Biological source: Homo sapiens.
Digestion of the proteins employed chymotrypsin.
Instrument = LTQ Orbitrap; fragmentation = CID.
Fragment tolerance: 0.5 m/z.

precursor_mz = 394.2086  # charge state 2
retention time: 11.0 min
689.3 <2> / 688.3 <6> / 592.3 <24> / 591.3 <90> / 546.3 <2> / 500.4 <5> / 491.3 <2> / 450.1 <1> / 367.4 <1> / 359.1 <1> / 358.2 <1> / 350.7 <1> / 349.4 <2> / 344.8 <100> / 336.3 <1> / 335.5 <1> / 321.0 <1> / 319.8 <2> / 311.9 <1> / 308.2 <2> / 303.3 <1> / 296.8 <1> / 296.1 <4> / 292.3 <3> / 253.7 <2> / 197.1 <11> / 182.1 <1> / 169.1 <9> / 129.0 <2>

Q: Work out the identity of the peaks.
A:
169.1 → a2
197.1 → b2
296.1 → y5^2+
344.8 → y6^2+
591.3 → y5
592.3 → y5 iso1
688.3 → y6
689.3 → y6 iso1

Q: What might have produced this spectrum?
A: VPPRDGF
Est. probability: 0.95

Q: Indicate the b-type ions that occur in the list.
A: b2.

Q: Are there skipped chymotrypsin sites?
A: No.